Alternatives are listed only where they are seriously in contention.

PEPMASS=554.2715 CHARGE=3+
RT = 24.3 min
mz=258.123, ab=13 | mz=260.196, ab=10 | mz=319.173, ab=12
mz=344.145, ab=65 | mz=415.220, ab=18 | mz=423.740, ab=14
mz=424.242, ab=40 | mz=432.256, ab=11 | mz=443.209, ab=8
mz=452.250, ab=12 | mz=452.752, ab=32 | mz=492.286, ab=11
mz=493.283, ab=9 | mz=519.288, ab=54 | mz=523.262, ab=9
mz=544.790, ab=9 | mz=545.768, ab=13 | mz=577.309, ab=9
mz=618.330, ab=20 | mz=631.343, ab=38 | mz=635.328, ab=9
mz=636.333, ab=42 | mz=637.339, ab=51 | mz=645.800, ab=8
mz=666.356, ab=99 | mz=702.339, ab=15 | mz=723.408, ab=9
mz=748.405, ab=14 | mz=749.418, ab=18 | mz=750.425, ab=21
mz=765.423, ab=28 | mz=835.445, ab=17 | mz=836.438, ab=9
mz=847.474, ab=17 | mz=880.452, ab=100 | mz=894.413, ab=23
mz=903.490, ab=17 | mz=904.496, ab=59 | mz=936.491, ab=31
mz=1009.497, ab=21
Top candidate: AWLAEHGYDPAFGAR (50%) / another sequence or form (50%)
Peak identities:
ion	m/z
b2	258.123
b4-H2O	424.242
y10^2	545.768
y6	618.330
y12^2	645.800
y13^2	702.339

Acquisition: The sample comes from Myxococcus xanthus DK 1622. Sample details: strain: DK1622 background; material: cells. The peptides result from digestion with trypsin. Spectra were acquired by HCD fragmentation; the instrument was Orbitrap Exploris 480.